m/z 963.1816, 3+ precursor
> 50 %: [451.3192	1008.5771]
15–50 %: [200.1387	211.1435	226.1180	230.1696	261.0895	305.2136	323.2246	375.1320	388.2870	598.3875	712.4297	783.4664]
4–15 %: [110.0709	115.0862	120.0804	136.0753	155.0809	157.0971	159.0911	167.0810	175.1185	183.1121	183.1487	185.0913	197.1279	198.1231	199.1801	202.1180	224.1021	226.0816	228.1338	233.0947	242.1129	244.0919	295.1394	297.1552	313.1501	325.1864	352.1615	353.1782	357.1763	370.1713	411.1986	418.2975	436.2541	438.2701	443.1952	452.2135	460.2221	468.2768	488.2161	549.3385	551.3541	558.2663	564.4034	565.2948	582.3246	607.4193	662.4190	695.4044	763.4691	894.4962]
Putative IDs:
- MENILSGNPLLNLTGPSQPQANFK(tmtpro), probability 0.90
Calculated monoisotopic mass: 2886.5234 Da
Precursor error: -0.2 ppm
Backbone bonds with an ion: 8 of 23
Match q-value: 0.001
From protein: Spliceosome-associated protein CWC15 homolog (Cwc15, Q9JHS9)
Protein positions: 160-183
Taxon: Mus musculus
Order not shown by the fragments: M1-E2, L5-Q18, P19-Q20
What each peak is:
1008.5771 y6
451.3192 y1
375.1320 b3
783.4664 y4
598.3875 y2
712.4297 y3
226.1180 int. QP
305.2136 cleaved tag
261.0895 b2
211.1435 int. PL
200.1387 int. NI-CO
183.1487 int. PL-CO
297.1552 int. PQA
488.2161 b4
438.2701 int. NPLL
155.0809 int. GP
120.0804 immonium F
228.1338 int. NI
313.1501 int. PSQ
894.4962 y5-NH3
167.0810 int. PS-H2O
244.0919 int. EN
233.0947 a2
325.1864 int. NPL
460.2221 a4
295.1394 int. PSQ-H2O
551.3541 int. PLLNL
357.1763 int. ENI
370.1713 int. GPSQ
198.1231 int. QP-CO
242.1129 int. GPS
224.1021 int. GPS-H2O
411.1986 int. PQAN
558.2663 int. PQANF
226.0816 int. EN-H2O
185.0913 int. PS
695.4044 y3-NH3
157.0971 int. PS-CO

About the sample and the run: Sample: Mus musculus. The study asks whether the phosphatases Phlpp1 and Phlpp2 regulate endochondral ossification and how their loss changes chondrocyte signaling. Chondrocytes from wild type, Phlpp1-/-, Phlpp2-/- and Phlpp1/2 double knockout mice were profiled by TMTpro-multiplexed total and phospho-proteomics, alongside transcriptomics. The digestion used trypsin. Spectrometer: Orbitrap Fusion Lumos.